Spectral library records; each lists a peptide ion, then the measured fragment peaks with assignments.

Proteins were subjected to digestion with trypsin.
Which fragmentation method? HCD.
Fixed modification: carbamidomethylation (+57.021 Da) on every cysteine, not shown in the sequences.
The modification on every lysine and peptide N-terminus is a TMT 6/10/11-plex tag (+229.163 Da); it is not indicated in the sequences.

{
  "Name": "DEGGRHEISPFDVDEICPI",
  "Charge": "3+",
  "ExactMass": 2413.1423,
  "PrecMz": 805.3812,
  "peaks": [[110.070, 66, "imm(H)"], [133.042, 155, "imm(C(cam))"], [175.118, 70], [183.148, 50], [228.133, 32], [229.153, 665, "y2"], [230.169, 68, "tag ion"], [242.149, 45], [245.075, 39, "DE internal"], [286.664, 36], [304.160, 64], [345.195, 72, "b1"], [350.693, 50], [360.153, 60, "PFD internal"], [371.173, 65, "y3-18"], [389.183, 102, "y3"], [407.235, 45], [459.238, 130], [474.237, 31, "b2"], [491.746, 33], [497.229, 36, "b7-17^2"], [504.238, 125], [505.743, 97, "b7^2"], [523.918, 56], [562.285, 86, "b8^2"], [572.320, 144], [574.247, 48, "PFDVD internal"], [591.803, 35], [596.795, 73, "b9-18^2"], [605.800, 149, "b9^2"], [619.262, 36], [672.383, 36], [690.300, 86], [700.377, 423], [702.356, 34], [713.862, 71], [727.860, 95, "b11^2"], [736.373, 39], [744.379, 31, "b5"], [749.381, 66], [776.367, 53, "b12-18^2"], [784.872, 37], [785.372, 999, "b12^2"], [813.461, 151], [834.906, 107, "b13^2"], [843.422, 48], [856.429, 30], [860.404, 165], [883.415, 71, "b14-18^2"], [892.419, 899, "b14^2"], [941.518, 178], [942.943, 128], [947.935, 46, "b15-18^2"], [956.940, 398, "b15^2"], [975.429, 63], [999.486, 37], [1010.474, 39, "b7"], [1040.587, 45], [1046.466, 82], [1047.991, 40], [1175.506, 58], [1210.599, 36, "b9"], [1246.545, 71], [1439.644, 38]]
}
Estimated confidence: near certain, 99%

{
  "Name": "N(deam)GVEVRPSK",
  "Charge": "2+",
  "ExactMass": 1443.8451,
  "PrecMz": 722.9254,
  "peaks": [[156.122, 55], [158.135, 55], [173.148, 39], [176.158, 51], [188.158, 40], [230.169, 478, "tag ion"], [239.148, 37], [248.179, 50], [273.210, 45], [286.138, 34, "GVE internal"], [345.195, 169, "b1"], [351.139, 36], [376.273, 113, "y1"], [402.216, 86, "b2"], [408.266, 257, "y5^2"], [443.250, 53, "b6^2"], [458.269, 37], [473.289, 111, "a3"], [501.283, 158, "b3"], [535.292, 35, "b8^2"], [541.305, 56], [544.297, 351], [550.831, 999, "y8^2"], [560.356, 520, "y3"], [602.330, 70, "a4"], [630.324, 303, "b4"], [644.358, 46], [645.367, 68], [658.398, 33], [660.409, 45], [692.908, 163], [699.429, 87, "y4-17"], [701.404, 62], [701.913, 151], [705.406, 60], [707.918, 42], [713.919, 238, "parent-18^2"], [714.411, 879, "parent-17^2"], [716.457, 36, "y4"], [729.394, 112, "b5"], [743.399, 68], [746.418, 55], [798.497, 81, "y5-17"], [815.523, 215, "y5"], [843.470, 117], [868.466, 140, "b6-17"], [885.495, 93, "b6"], [927.539, 57, "y6-17"], [930.461, 33], [942.528, 45], [943.528, 168], [945.538, 123], [1083.627, 64, "y8-17"], [1087.586, 169], [1100.654, 350, "y8"], [1198.654, 48], [1215.680, 134], [1252.678, 34], [1269.694, 123], [1270.692, 194], [1272.699, 177], [1286.716, 208], [1287.715, 860], [1289.725, 689]]
}
Estimated confidence: near certain, 99%